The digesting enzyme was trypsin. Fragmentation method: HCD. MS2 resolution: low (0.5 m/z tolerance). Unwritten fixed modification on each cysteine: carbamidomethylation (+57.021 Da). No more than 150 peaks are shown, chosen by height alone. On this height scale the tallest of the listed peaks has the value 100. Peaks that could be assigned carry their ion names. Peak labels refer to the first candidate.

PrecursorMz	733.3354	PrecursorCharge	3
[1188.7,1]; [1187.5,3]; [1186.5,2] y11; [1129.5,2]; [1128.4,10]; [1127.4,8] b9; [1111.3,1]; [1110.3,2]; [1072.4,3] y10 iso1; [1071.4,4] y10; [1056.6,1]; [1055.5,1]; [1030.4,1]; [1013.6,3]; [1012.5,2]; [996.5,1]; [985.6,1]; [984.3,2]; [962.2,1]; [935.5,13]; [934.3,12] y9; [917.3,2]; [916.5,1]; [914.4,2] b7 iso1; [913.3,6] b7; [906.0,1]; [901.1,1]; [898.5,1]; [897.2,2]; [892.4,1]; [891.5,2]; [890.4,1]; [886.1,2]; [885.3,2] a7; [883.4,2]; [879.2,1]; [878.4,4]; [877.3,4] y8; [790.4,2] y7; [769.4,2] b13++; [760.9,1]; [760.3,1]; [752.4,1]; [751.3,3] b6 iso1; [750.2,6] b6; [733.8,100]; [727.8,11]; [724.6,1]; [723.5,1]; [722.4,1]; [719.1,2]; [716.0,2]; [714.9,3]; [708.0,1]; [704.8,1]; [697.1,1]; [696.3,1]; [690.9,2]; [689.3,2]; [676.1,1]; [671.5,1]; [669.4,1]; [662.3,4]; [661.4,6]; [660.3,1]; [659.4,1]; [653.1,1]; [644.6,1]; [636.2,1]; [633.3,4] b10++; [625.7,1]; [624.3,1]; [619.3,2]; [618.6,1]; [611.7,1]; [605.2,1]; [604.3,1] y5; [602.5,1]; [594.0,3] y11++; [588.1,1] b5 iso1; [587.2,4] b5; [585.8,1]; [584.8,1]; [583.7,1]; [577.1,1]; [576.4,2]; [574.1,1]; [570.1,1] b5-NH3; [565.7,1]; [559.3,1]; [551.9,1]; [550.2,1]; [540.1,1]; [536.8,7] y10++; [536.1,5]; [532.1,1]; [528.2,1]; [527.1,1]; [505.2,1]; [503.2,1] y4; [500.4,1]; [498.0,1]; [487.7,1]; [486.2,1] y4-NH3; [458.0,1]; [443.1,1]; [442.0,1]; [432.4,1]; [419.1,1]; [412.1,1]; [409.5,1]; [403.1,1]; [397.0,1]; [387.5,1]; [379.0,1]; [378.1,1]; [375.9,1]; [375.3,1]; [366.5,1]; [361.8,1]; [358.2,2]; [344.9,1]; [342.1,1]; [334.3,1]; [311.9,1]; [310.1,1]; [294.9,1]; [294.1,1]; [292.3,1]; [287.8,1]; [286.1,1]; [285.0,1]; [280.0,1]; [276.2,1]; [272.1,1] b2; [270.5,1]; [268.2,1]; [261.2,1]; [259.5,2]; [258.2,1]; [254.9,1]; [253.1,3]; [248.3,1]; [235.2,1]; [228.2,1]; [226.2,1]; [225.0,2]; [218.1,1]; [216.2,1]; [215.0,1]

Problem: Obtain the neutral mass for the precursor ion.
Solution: It comes to 2196.984 Da, via (m/z − 1.00728) × 3.

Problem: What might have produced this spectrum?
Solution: RDNNSYYVDHGSEGTNITR, 99%